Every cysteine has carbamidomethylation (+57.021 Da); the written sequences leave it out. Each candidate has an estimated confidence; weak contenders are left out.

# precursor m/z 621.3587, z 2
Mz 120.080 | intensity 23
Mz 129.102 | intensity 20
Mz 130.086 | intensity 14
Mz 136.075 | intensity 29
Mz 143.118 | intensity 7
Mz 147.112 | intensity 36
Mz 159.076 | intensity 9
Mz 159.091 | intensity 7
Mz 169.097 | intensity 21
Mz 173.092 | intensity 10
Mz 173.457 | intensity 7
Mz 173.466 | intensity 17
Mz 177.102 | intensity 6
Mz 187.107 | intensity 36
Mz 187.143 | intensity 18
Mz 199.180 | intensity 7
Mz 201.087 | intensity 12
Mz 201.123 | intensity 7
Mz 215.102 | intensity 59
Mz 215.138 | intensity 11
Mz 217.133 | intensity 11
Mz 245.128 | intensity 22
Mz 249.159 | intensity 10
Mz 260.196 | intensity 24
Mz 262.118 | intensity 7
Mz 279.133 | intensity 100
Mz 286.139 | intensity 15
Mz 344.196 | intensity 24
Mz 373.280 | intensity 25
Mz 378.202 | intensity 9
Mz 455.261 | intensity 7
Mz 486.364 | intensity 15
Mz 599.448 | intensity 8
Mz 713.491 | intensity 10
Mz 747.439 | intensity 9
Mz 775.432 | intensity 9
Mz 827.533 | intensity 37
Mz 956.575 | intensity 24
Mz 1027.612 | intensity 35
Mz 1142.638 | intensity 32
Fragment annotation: {"147.112": "y1", "827.533": "y7", "956.575": "y8", "1027.612": "y9", "1142.638": "y10", "215.102": "b2", "286.139": "b3", "129.102": "y1-H2O", "130.086": "y1-NH3", "187.107": "a2"}
Matches:
#1 VDAEQNLLLVK | 0.98
Modifications: none
Elemental formula: C55H96N14O18
Precursor mass error: +0.1 ppm
Intensity explained: 39%
Bonds covered: 5 of 10
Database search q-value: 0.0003
Precursor neutral mass: 1240.703 Da
Stretches of unproven order: Q5-V10

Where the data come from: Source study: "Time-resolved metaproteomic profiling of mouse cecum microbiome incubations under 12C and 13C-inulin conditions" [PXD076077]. The enzyme used for digestion was trypsin. Mass spectrometer: Orbitrap Fusion. Fragmentation method: HCD.